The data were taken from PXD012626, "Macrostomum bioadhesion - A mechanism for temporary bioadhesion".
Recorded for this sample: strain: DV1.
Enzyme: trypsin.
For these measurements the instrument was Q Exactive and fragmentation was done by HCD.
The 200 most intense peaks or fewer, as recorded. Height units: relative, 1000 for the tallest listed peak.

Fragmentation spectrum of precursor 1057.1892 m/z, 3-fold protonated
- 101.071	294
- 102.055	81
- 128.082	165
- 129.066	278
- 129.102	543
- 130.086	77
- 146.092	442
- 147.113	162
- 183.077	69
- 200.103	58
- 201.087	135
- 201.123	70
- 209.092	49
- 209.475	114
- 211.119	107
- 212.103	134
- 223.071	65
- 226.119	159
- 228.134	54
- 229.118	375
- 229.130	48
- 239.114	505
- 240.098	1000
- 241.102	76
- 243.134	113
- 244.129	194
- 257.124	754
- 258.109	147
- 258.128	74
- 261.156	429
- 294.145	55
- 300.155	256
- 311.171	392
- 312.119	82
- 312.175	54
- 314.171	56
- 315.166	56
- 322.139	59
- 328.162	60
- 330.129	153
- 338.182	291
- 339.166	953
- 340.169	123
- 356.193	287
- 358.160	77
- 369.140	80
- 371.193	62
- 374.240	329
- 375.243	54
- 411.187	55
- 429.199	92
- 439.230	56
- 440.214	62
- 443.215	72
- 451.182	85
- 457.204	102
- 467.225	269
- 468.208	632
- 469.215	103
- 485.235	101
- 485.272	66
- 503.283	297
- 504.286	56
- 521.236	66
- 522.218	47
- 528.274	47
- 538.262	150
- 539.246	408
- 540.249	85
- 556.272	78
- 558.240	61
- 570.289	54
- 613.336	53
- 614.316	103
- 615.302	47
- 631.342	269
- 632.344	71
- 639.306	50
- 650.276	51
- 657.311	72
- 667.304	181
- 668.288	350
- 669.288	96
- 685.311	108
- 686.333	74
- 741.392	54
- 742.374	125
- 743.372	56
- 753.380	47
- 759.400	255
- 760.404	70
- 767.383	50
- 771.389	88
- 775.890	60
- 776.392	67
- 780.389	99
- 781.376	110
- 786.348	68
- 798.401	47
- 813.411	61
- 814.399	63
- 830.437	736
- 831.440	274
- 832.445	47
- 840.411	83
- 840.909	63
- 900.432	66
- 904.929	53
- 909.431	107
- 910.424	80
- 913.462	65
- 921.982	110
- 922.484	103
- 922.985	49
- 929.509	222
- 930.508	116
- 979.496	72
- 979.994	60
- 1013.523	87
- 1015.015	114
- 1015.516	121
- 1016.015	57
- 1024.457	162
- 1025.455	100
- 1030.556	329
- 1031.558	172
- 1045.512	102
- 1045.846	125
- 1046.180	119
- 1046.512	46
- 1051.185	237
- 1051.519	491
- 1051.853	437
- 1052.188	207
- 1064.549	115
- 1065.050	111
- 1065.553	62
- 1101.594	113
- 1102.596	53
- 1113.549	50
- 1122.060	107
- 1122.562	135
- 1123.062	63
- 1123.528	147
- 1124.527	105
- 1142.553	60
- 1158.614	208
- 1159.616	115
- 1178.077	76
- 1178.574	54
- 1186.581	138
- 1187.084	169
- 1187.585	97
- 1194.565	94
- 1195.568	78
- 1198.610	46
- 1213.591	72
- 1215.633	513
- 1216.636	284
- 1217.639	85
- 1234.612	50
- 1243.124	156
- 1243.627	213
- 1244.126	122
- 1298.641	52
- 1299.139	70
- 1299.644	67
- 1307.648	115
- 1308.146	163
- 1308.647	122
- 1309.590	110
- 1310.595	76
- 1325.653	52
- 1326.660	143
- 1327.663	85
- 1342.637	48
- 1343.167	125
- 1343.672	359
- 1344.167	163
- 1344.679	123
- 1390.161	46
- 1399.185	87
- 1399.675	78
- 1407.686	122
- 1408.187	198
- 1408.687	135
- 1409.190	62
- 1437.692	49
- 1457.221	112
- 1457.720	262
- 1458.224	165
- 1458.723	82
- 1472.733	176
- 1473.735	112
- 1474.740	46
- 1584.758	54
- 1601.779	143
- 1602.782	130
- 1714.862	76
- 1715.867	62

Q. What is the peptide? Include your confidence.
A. QQVEAELEDVADKLEEQGGATVAQQELNK (high)

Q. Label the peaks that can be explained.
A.
a1: 101.07
immonium E: 102.06
GA internal: 129.07
y1-H2O: 129.10
y1-NH3: 130.09
y1: 147.11
EA-H2O internal: 183.08
AQ internal: 200.10
EA internal: 201.09
TV internal: 201.12
QV internal: 228.13
VE internal: 229.12
a2: 229.13
b2-H2O: 239.11
b2-NH3: 240.10
b2-NH3 M+1: 241.10
EL internal: 243.13
y2-NH3: 244.13
b2: 257.12
EQ internal: 258.11
b2 M+1: 258.13
y2: 261.16
VEA internal: 300.16
EAE-H2O internal: 312.12
AEL internal: 314.17
ADK internal: 315.17
AQQ internal: 328.16
EAE internal: 330.13
b3-H2O: 338.18
b3-NH3: 339.17
b3-NH3 M+1: 340.17
b3: 356.19
LED internal: 358.16
QEL internal: 371.19
y3: 374.24
y3 M+1: 375.24
VEAE internal: 429.20
EAEL internal: 443.22
AQQE internal: 457.20
b4-H2O: 467.23
b4-NH3: 468.21
b4-NH3 M+1: 469.22
b4: 485.24
y4-H2O: 485.27
y4: 503.28
y4 M+1: 504.29
a5: 528.27
b5-H2O: 538.26
b5-NH3: 539.25
b5-NH3 M+1: 540.25
b5: 556.27
y5-H2O: 613.34
y5-NH3: 614.32
y5: 631.34
y5 M+1: 632.34
b6-H2O: 667.30
b6-NH3: 668.29
b6-NH3 M+1: 669.29
b6: 685.31
y6-H2O: 741.39
y6-NH3: 742.37
y6-NH3 M+1: 743.37
y6: 759.40
y6 M+1: 760.40
b14-H2O++: 775.89
b14-H2O++ M+1: 776.39
b7-H2O: 780.39
b7-NH3: 781.38
b7: 798.40
y7-NH3: 813.41
y7: 830.44
y7 M+1: 831.44
y7 M+2: 832.45
b15-H2O++: 840.41
b15-H2O++ M+1: 840.91
b16-H2O++: 904.93
b8-H2O: 909.43
y17-NH3++: 913.46
y17++: 921.98
y17++ M+1: 922.48
y17++ M+2: 922.99
y8: 929.51
y8 M+1: 930.51
y18++: 979.50
y18++ M+1: 979.99
y9-NH3: 1013.52
y19++: 1015.02
y19++ M+1: 1015.52
y19++ M+2: 1016.02
b9-H2O: 1024.46
b9-H2O M+1: 1025.46
y9: 1030.56
y9 M+1: 1031.56
prec-H2O+++: 1051.19
prec-H2O+++ M+1: 1051.52
prec-H2O+++ M+2: 1051.85
prec-H2O+++ M+3: 1052.19
y20++: 1064.55
y20++ M+1: 1065.05
y20++ M+2: 1065.55
y10: 1101.59
y10 M+1: 1102.60
y21-NH3++: 1113.55
y21++: 1122.06
y21++ M+1: 1122.56
y21++ M+2: 1123.06
b10-H2O: 1123.53
b10-H2O M+1: 1124.53
y11: 1158.61
y11 M+1: 1159.62
y22-NH3++: 1178.08
y22-NH3++ M+1: 1178.57
y22++: 1186.58
y22++ M+1: 1187.08
y22++ M+2: 1187.59
b11-H2O: 1194.57
b11-H2O M+1: 1195.57
y12-NH3: 1198.61
y12: 1215.63
y12 M+1: 1216.64
y12 M+2: 1217.64
y23-NH3++: 1234.61
y23++: 1243.12
y23++ M+1: 1243.63
y23++ M+2: 1244.13
y24-H2O++: 1298.64
y24-H2O++ M+1: 1299.14
y24-H2O++ M+2: 1299.64
y24++: 1307.65
y24++ M+1: 1308.15
y24++ M+2: 1308.65
b12-H2O: 1309.59
b12-H2O M+1: 1310.60
y13-NH3: 1326.66
y13-NH3 M+1: 1327.66
y25++: 1343.17
y25++ M+1: 1343.67
y25++ M+2: 1344.17
y25++ M+3: 1344.68
b26-NH3++: 1390.16
y26-NH3++: 1399.19
y26-NH3++ M+1: 1399.68
y26++: 1407.69
y26++ M+1: 1408.19
y26++ M+2: 1408.69
y26++ M+3: 1409.19
b13-H2O: 1437.69
y27++: 1457.22
y27++ M+1: 1457.72
y27++ M+2: 1458.22
y27++ M+3: 1458.72
y14: 1472.73
y14 M+1: 1473.74
y14 M+2: 1474.74
y15-NH3: 1584.76
y15: 1601.78
y15 M+1: 1602.78
y16: 1714.86
y16 M+1: 1715.87

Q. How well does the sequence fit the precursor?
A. The calculated m/z is 1057.1880, so the error is +1.1 ppm.

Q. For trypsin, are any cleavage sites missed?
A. 1 in total, after K13.